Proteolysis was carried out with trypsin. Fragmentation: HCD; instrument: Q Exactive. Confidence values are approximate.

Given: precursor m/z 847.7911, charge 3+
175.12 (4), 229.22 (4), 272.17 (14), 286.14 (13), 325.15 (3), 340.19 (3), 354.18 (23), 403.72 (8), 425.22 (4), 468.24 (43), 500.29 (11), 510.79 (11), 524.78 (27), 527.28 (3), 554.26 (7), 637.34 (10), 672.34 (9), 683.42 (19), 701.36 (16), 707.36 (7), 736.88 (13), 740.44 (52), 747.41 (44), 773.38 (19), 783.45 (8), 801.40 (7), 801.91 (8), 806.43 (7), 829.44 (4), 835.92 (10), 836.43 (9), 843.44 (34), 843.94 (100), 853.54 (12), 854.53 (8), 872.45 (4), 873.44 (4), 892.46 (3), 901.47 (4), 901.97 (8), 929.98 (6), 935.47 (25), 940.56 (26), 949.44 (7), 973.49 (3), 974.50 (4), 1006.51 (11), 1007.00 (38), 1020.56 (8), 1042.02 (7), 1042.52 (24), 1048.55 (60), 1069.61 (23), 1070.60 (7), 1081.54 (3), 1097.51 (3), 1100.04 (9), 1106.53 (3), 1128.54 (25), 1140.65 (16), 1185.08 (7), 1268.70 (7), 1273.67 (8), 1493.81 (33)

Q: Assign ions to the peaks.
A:
m/z 175.12: y1 +R
m/z 683.42: y6
m/z 740.44: y7 +G
m/z 853.54: y8 +L
m/z 940.56: y9 +S
m/z 1069.61: y10 +E
m/z 1140.65: y11 +A
m/z 1268.70: y12 +Q
m/z 1493.81: y15 +PGA
m/z 747.41: y15++
m/z 707.36: b7
m/z 354.18: b7++
m/z 806.43: b8 +V
m/z 403.72: b8++
m/z 935.47: b9 +E
m/z 468.24: b9++
m/z 1048.55: b10 +I
m/z 524.78: b10++
m/z 1273.67: b13 +PGA
m/z 637.34: b13++
m/z 701.36: b14++ +Q
m/z 736.88: b15++ +A
m/z 801.40: b16++ +E
m/z 901.47: b18++ +SL
m/z 929.98: b19++ +G
m/z 835.92: b17-H2O++
m/z 892.46: b18-H2O++
m/z 1020.56: a10
m/z 340.19: int(EIP)
m/z 425.22: int(PGAQA)
m/z 554.26: int(PGAQAE)
m/z 801.91: b16++ isotope

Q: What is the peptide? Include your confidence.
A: GADRGIHVEIPGAQAESLGPLQVAR [99%]

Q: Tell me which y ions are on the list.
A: y1, y6, y7, y8, y9, y10, y11, y12 and y15.

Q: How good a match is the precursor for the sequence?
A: The deviation from the calculated m/z of 847.7893 is +2.2 ppm.

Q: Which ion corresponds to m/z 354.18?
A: The peak at m/z 354.18 is b7++: the first 7 residues (GADRGIH), charge 2+.